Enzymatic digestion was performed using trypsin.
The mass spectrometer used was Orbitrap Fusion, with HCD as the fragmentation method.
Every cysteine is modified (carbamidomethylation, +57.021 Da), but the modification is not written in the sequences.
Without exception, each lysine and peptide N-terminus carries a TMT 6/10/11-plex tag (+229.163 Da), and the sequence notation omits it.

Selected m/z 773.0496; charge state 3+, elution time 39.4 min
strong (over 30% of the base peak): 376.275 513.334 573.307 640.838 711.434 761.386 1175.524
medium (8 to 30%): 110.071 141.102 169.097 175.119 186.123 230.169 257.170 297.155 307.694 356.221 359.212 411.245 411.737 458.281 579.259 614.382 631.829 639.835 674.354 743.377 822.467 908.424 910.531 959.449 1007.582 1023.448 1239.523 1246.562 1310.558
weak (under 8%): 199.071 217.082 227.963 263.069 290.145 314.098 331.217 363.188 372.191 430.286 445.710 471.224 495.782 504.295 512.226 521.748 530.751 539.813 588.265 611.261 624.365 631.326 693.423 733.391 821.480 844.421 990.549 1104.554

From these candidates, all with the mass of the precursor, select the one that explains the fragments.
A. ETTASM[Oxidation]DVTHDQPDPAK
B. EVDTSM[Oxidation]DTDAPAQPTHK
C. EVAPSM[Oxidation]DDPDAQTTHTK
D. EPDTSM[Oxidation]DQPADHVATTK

Option: B; peptide: EVDTSM[Oxidation]DTDAPAQPTHK.

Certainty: near certain, 99%
Interpreted peaks: 110.071 is H immonium | 141.102 is int. AP-CO | 169.097 is int. AP | 199.071 is int. DT-H2O | 217.082 is int. DT | 230.169 is intact tag | 257.170 is y2++ | 263.069 is int. M[Oxidation]D | 297.155 is int. PAQ | 307.694 is y3++ | 331.217 is a1 | 356.221 is y4++ | 359.212 is b1 | 376.275 is y1 | 411.245 is y5-H2O++ | 411.737 is y5-NH3++ | 430.286 is a2 | 458.281 is b2 | 495.782 is y7-NH3++ | 504.295 is y7++ | 513.334 is y2 | 539.813 is y8++ | 573.307 is b3 | 614.382 is y3 | 674.354 is b4 | 693.423 is y4-H2O | 711.434 is y4 | 733.391 is a5 | 743.377 is b5-H2O | 761.386 is b5 | 821.480 is y5-H2O | 822.467 is y5-NH3 | 844.421 is b6-CH4SO | 908.424 is b6 | 910.531 is y6 | 959.449 is b7-CH4SO | 990.549 is y7-NH3 | 1007.582 is y7 | 1023.448 is b7 | 1175.524 is b9-CH4SO | 1239.523 is b9 | 1246.562 is b10-CH4SO | 1310.558 is b10